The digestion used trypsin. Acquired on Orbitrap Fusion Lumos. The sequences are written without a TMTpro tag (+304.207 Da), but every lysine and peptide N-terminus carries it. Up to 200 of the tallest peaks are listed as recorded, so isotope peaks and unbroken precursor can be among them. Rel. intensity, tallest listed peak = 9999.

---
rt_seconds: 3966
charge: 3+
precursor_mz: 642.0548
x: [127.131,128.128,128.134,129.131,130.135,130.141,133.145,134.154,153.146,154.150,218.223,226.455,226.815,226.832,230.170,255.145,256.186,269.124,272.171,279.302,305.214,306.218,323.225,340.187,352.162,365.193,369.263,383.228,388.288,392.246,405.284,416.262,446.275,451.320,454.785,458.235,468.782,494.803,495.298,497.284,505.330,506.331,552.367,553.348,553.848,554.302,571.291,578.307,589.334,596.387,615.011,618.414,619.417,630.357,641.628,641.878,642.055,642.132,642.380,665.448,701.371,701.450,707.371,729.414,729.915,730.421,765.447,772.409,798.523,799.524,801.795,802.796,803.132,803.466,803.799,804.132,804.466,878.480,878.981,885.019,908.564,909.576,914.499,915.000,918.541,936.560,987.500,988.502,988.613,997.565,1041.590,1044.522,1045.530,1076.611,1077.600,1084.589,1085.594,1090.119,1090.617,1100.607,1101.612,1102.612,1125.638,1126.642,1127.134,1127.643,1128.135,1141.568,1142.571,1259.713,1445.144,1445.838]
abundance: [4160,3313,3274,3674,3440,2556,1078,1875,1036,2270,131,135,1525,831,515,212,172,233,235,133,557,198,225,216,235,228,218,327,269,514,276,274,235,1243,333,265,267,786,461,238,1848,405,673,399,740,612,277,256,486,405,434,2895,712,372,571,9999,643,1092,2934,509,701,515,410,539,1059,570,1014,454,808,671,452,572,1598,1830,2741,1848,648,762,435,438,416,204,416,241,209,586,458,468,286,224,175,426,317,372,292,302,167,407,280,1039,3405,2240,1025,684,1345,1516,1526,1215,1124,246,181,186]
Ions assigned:
mz,ion
127.13,reporter ion
128.13,reporter ion
128.13,reporter ion
129.13,reporter ion
130.14,reporter ion
130.14,reporter ion
133.15,reporter ion
134.15,reporter ion
305.21,tag ion
306.22,tag ion M+1
446.28,y5^2+
451.32,y1
468.78,b6^2+
494.80,y6^2+
552.37,y2
630.36,b9^2+
642.06,prec^3+
665.45,y3
908.56,a6
918.54,b6-H2O
936.56,b6
1259.71,b9
1445.84,y11-H2O
Suggested sequence: RGFAVTPPELTK, 0.90
Elemental formula: C76[13C]14H148N18[15N]4O23
Share of listed intensity explained: 29%
Backbone bonds with an ion: 5 of 11
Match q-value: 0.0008
Residues whose order the peaks leave open: R1-T6, P8-E9